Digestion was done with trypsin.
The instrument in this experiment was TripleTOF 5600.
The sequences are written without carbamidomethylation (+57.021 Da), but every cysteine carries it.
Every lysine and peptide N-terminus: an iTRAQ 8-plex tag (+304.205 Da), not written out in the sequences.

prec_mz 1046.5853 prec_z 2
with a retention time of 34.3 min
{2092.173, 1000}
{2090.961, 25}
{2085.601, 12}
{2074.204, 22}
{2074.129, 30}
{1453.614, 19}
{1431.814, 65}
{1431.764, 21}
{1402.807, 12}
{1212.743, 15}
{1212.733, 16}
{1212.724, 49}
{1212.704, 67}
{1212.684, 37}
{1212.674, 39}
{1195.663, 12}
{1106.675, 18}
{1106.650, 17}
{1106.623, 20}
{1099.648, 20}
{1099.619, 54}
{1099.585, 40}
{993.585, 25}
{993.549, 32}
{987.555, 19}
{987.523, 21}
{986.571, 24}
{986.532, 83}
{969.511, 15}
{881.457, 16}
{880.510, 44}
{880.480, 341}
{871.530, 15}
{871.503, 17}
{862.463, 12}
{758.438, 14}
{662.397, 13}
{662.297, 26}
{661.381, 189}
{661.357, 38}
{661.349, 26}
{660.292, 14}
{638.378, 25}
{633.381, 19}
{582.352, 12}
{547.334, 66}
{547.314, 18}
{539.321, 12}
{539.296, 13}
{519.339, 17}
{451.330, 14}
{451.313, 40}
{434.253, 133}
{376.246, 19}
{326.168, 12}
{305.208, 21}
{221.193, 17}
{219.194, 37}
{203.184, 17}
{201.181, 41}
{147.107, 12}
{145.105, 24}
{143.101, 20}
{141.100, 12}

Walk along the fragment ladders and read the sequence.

With m/z 1046.5853 and charge 2+, the precursor has a neutral mass of 2091.156 Da.

For the y series, read from the C-terminus and start from water plus a proton (19.018):
y1 451.313: +432.295 = K(+304.21)
y2 582.352: +131.039 = M
y 880.480: +298.128 = unidentified residues
y 1106.650: +226.170 = tentatively L/I + L/I
y 1431.814: +325.164 = unidentified residues
Subtract the last y ion from the whole peptide (MH+): 660.35 = unidentified residues

Reading from the N-terminal end, the b series starts at a proton (1.007):
b1 434.253: +433.246 = E with the terminal +304.21
b2 547.334: +113.081 = L/I
b3 661.381: +114.047 = N
b4 758.438: +97.057 = P
b5 871.530: +113.092 = L/I
b 1212.724: +341.194 = unidentified residues

The complement of y 1106.650 lies 114.99 from b 871.530: D

These steps get as far as ELNPLD{226.170}{298.128}MK, leaving the gaps open. L stands for leucine or isoleucine, which have the same mass.

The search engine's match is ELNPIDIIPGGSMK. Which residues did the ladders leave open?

The gap of 226.170 is II, calculated 226.168.
The gap of 298.128 is PGGS, calculated 298.128.
Whole peptide: calculated 2091.186 Da, measured 2091.156.

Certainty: almost certain
Explained peaks:
2092.17,p
880.48,y(6)
661.38,b(3)
434.25,b(1)
986.53,b(6)
547.33,b(2)
1431.81,y(11)
1099.62,b(7)
1212.72,b(8)
451.31,y(1)
993.59,y(7)
305.21,intact tag
633.38,a(3)
519.34,a(2)
1106.65,y(8)
871.53,b(5)
969.51,b(6)-NH3
758.44,b(4)
326.17,internal-PID
862.46,y(6)-H2O
582.35,y(2)